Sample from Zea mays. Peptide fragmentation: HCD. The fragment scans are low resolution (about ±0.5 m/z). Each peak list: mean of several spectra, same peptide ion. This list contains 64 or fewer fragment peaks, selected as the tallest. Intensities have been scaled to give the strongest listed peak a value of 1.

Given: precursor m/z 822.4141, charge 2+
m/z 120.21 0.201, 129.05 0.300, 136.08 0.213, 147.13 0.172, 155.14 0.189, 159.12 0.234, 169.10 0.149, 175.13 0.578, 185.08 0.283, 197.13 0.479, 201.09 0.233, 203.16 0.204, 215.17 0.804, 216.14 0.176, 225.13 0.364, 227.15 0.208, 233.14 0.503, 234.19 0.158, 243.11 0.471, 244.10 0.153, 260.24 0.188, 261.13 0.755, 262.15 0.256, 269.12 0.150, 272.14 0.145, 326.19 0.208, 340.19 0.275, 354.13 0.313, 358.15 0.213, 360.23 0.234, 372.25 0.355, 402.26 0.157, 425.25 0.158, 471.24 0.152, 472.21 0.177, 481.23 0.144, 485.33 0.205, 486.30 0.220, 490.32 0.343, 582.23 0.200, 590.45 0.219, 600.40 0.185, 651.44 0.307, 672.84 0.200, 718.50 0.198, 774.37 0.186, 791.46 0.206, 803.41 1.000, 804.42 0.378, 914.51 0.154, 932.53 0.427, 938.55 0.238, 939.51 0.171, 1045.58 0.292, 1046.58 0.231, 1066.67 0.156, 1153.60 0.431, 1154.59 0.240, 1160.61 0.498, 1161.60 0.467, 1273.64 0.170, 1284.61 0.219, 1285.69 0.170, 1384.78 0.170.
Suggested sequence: IFVMSQFNSTSLNR (99%)
Mods: none | Formula: C72H114N20O22S | Bonds covered: 9 of 13 | From protein: Glucose-1-phosphate adenylyltransferase large subunit 1, chloroplastic/amyloplastic (SH2, P55241) | Stretches of unproven order: I1-F2, N8-S9, T10-S11, L12-N13
Fragment ions:
m/z 120.21 0.201 F immonium, 129.05 0.300 n/a, 136.08 0.213 n/a, 147.13 0.172 n/a, 155.14 0.189 n/a, 159.12 0.234 n/a, 169.10 0.149 n/a, 175.13 0.578 y1, 185.08 0.283 n/a, 197.13 0.479 n/a, 201.09 0.233 n/a, 203.16 0.204 n/a, 215.17 0.804 n/a, 216.14 0.176 n/a, 225.13 0.364 n/a, 227.15 0.208 n/a, 233.14 0.503 a2, 234.19 0.158 n/a, 243.11 0.471 b2-18, 244.10 0.153 n/a, 260.24 0.188 n/a, 261.13 0.755 b2, 262.15 0.256 n/a, 269.12 0.150 n/a, 272.14 0.145 y2-17, 326.19 0.208 n/a, 340.19 0.275 n/a, 354.13 0.313 n/a, 358.15 0.213 n/a, 360.23 0.234 b3, 372.25 0.355 n/a, 402.26 0.157 y3, 425.25 0.158 n/a, 471.24 0.152 y4-18, 472.21 0.177 y4-17, 481.23 0.144 n/a, 485.33 0.205 n/a, 486.30 0.220 n/a, 490.32 0.343 n/a, 582.23 0.200 n/a, 590.45 0.219 y5, 600.40 0.185 n/a, 651.44 0.307 n/a, 672.84 0.200 n/a, 718.50 0.198 n/a, 774.37 0.186 y7-17, 791.46 0.206 y7, 803.41 1.000 n/a, 804.42 0.378 n/a, 914.51 0.154 n/a, 932.53 0.427 n/a, 938.55 0.238 y8, 939.51 0.171 y8 isotope, 1045.58 0.292 n/a, 1046.58 0.231 n/a, 1066.67 0.156 y9, 1153.60 0.431 y10, 1154.59 0.240 y10 isotope, 1160.61 0.498 n/a, 1161.60 0.467 n/a, 1273.64 0.170 n/a, 1284.61 0.219 y11, 1285.69 0.170 y11 isotope, 1384.78 0.170 n/a.